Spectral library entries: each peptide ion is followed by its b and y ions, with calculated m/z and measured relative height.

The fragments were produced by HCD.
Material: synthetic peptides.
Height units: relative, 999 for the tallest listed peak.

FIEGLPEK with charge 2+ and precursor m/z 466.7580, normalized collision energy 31
672.3563 = 999 = y6
373.2082 = 698 = y3
543.3137 = 230 = y5
261.1598 = 205 = b2
785.4404 = 152 = y7
147.1128 = 140 = y1
447.2238 = 33 = b4
486.2922 = 31 = y4
393.2238 = 30 = y7²⁺
276.1554 = 25 = y2

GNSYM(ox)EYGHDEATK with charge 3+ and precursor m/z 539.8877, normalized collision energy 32
598.7480 = 999 = y10²⁺
757.3475 = 516 = y7
172.0717 = 497 = b2
920.4108 = 407 = y8
723.7957 = 376 = y12²⁺
680.2797 = 338 = y11²⁺
460.7090 = 270 = y8²⁺
563.2672 = 262 = y5
1049.4534 = 256 = y9
147.1128 = 245 = y1
448.2402 = 223 = y4
525.2303 = 206 = y9²⁺
248.1605 = 205 = y2
379.1774 = 172 = y7²⁺
700.3260 = 156 = y6
350.6667 = 144 = y6²⁺
319.1976 = 139 = y3
259.1037 = 96 = b3
1196.4888 = 67 = y10

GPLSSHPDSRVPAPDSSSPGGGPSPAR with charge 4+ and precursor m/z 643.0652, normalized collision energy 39
698.3580 = 999 = y8
398.2090 = 527 = y9²⁺
795.4108 = 434 = y9
155.0815 = 405 = b2
641.3365 = 401 = y7
527.2936 = 399 = y5
343.2088 = 316 = y3
579.2885 = 236 = b6
175.1190 = 212 = y1
430.2408 = 205 = y4
264.1505 = 180 = y5²⁺
584.3151 = 171 = y6
757.3734 = 143 = b15²⁺
651.3335 = 128 = b13²⁺
268.1656 = 69 = b3
567.2885 = 59 = b11²⁺
791.3682 = 57 = b8
844.4053 = 56 = b17²⁺
936.4478 = 55 = b19²⁺
1034.5013 = 46 = b10
800.8893 = 45 = b16²⁺
887.9214 = 43 = b18²⁺
1133.5698 = 38 = b11
517.7543 = 36 = b10²⁺
355.1976 = 36 = b4
882.4428 = 36 = y10
172.1080 = 32 = y3²⁺
615.8149 = 31 = b12²⁺
442.2296 = 28 = b5
1301.6597 = 25 = b13
995.9825 = 25 = y21²⁺
664.3241 = 22 = y21³⁺
246.1561 = 21 = y2
292.6612 = 21 = y6²⁺
441.7250 = 19 = y10²⁺
505.2513 = 16 = b15³⁺

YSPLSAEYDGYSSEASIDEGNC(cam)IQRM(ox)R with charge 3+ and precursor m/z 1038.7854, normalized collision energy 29
1327.5583 = 999 = y23²⁺
1184.0024 = 787 = y20²⁺
1044.9573 = 680 = y18²⁺
1284.0422 = 580 = y22²⁺
1102.4708 = 559 = y19²⁺
1248.5237 = 504 = y21²⁺
934.9149 = 327 = y16²⁺
590.2715 = 231 = y9²⁺
1384.1003 = 220 = y24²⁺
1432.6267 = 178 = y25²⁺
748.3512 = 134 = b7
891.3989 = 120 = y15²⁺
1016.4466 = 119 = y17²⁺
251.1026 = 112 = b2
461.2395 = 110 = b4
1179.5358 = 89 = y9
783.3616 = 72 = y13²⁺
348.1554 = 55 = b3
548.2715 = 54 = b5
747.8430 = 51 = y12²⁺
847.8829 = 51 = y14²⁺
175.1190 = 51 = y1
619.3086 = 46 = b6
525.7502 = 42 = y8²⁺
647.7850 = 37 = y10²⁺

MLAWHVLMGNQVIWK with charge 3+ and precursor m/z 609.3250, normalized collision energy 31
333.1921 = 999 = y2
844.4676 = 931 = y7
1088.5922 = 872 = y9
662.8633 = 834 = y11²⁺
975.5081 = 698 = y8
147.1128 = 574 = y1
245.1318 = 570 = b2
1187.6605 = 497 = y10
738.3755 = 484 = b6
847.9636 = 478 = y14²⁺
446.2762 = 407 = y3
851.4597 = 385 = b7
791.4216 = 291 = y13²⁺
639.3072 = 256 = b5
545.3446 = 230 = y4
320.1572 = 230 = b5²⁺
316.1689 = 136 = b3
787.4461 = 134 = y6
673.4032 = 87 = y5
488.2577 = 75 = y8²⁺
369.6914 = 71 = b6²⁺

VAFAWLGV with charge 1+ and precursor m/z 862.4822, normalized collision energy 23
688.3817 = 999 = b6
575.2977 = 605 = b5
745.4032 = 205 = b7
474.2711 = 186 = y4
389.2183 = 181 = b4
692.3766 = 73 = y6
545.3082 = 60 = y5
318.1812 = 53 = b3
288.1918 = 28 = y3
763.4138 = 11 = y7
171.1128 = 4 = b2